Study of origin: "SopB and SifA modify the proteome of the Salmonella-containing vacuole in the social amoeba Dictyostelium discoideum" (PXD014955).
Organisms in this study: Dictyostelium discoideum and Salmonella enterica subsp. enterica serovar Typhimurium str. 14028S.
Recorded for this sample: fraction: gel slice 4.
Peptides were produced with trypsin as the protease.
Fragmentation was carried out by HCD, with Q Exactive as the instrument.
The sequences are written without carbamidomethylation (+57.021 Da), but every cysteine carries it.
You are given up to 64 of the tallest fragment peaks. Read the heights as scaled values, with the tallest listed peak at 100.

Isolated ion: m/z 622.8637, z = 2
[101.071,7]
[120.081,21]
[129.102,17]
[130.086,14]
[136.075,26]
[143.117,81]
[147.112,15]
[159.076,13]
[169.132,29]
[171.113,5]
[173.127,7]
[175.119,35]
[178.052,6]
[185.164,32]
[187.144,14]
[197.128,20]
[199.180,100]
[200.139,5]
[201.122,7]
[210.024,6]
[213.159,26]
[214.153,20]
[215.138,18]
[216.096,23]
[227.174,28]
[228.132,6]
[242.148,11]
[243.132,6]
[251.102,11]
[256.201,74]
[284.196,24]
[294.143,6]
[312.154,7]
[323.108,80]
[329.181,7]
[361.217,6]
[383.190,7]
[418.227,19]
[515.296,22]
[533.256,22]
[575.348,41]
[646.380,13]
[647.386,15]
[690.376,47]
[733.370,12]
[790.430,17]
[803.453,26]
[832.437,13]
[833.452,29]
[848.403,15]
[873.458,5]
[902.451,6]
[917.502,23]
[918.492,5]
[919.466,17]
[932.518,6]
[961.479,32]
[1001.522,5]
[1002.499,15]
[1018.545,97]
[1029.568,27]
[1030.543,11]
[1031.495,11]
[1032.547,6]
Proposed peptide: IITNIDTISVR (confident)
Modifications: none
Chemical formula: C54H97N15O18
Matched intensity: 30%
Bond coverage: 7 of 10
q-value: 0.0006
From protein: Wntless-like transmembrane domain-containing protein (DDB_G0293444, Q54BT0)
Species: Dictyostelium discoideum
Neutral mass: 1243.713 Da
Fragment matches:
- 199.180: a2
- 1018.545: y9
- 690.376: y6
- 575.348: y5
- 175.119: y1
- 227.174: b2
- 803.453: y7
- 917.502: y8
- 329.181: internal ITN
- 361.217: y3
- 1001.522: y9-17